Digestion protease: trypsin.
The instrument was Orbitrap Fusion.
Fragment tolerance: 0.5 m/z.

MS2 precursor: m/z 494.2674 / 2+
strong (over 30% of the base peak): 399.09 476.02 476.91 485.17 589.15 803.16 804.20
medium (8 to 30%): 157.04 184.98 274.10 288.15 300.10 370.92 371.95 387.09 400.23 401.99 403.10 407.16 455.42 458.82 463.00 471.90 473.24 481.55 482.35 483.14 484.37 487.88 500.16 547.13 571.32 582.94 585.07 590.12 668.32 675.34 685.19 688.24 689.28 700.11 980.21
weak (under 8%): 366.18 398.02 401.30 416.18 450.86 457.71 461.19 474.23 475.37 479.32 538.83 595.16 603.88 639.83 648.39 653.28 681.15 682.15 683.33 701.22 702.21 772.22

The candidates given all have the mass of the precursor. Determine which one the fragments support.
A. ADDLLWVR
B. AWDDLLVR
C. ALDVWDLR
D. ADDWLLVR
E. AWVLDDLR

Option C.

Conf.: secure, 99%
Peaks accounted for: {"a2 or y1-H2O": 157.04, "b2": 184.98, "y2": 288.15, "b3": 300.10, "b4": 399.09, "b4 isotope": 400.23, "y6++": 401.99, "y3": 403.10, "y7++": 458.82, "precursor-H2O++": 485.17, "b5": 585.07, "y4": 589.15, "y4 isotope": 590.12, "b6-H2O": 682.15, "y5": 688.24, "y5 isotope": 689.28, "b6": 700.11, "b6 isotope": 701.22, "y6": 803.16, "y6 isotope": 804.20}